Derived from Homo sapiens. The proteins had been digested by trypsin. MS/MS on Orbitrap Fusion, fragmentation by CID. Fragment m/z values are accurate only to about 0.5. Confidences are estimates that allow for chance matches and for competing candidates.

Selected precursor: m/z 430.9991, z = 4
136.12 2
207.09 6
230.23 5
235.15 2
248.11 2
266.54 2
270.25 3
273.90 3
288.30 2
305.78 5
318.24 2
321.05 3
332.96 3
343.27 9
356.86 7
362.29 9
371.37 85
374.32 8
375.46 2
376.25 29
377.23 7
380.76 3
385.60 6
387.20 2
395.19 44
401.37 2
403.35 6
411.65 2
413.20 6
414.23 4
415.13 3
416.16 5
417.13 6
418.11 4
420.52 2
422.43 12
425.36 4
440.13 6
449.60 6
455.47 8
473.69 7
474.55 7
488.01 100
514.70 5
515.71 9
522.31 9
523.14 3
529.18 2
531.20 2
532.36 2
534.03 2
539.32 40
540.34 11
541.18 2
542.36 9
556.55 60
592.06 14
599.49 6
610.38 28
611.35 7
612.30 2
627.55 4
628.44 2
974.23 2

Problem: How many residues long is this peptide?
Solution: 10 amino acid residues.

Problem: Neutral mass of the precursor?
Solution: A neutral mass of 1719.967 Da follows from (m/z − 1.00728) × 4.

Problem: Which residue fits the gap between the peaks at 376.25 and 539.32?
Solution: The two peaks differ by 163.07; this matches tyrosine (Y), residue mass 163.06.

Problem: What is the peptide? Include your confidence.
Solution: (tmt)-RC(cam)FPAIHAYK(tmt) 99%

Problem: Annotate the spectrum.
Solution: imm. Y 136.12, b7(3+) 371.37, y4(2+) 374.32, y1 376.25, y1+i 377.23, b8(3+) 395.19, b5-H2O(2+) or y5-NH3(2+) 422.43, b6(2+) 488.01, y7(2+) 514.70, y2-NH3 522.31, y2-NH3+i 523.14, y2 539.32, y2+i 540.34, b7(2+) 556.55, b8(2+) 592.06, y3 610.38, y3+i 611.35

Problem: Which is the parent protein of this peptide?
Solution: Choline transporter-like protein 2 (SLC44A2, Q8IWA5), residues 171 to 180.